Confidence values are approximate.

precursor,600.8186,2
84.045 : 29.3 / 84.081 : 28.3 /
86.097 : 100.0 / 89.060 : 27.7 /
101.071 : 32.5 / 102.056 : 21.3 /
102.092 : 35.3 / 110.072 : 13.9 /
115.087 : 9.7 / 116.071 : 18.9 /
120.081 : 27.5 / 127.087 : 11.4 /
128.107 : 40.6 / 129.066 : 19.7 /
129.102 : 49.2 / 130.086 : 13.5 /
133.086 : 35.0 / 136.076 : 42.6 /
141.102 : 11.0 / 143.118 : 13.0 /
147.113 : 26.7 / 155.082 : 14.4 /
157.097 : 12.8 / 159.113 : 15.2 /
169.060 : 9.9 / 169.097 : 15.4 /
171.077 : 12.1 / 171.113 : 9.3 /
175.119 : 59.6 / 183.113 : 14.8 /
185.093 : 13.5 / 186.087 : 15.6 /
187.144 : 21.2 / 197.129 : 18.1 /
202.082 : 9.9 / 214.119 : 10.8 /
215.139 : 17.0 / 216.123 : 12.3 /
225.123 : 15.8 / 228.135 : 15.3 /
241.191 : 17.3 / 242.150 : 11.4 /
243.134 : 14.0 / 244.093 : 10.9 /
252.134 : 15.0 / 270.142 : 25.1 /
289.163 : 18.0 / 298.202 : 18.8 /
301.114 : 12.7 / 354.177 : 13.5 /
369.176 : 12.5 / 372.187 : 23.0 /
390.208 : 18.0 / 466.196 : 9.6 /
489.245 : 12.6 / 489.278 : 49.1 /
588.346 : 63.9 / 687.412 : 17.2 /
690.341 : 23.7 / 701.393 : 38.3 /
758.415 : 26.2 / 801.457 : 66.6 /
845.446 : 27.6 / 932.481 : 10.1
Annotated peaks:
175.119: y_1
289.163: y_3
390.208: y_4
489.278: y_5
588.346: y_6
687.412: y_7
801.457: y_8
129.066: b_2
244.093: b_3
301.114: b_4
101.071: a_2
What it could be: {"AGDGVNVVVTGGR": "99%"}
Modified residues: none
Protein: EMILIN-2 (Emilin2, Q8K482)
Taxon: Mus musculus
Precursor neutral mass: 1199.623 Da

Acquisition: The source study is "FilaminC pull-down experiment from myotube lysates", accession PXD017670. The study's record names Homo sapiens and Mus musculus. Conditions of this sample: strain: C2 myotubes; material: myotube lysate pull-down eluate (gel band). Digestion protease: trypsin. Mass spectrometer used: Q Exactive. The peak lists were processed by MaxQuant, which moves fragments of known charge to their 1+ m/z.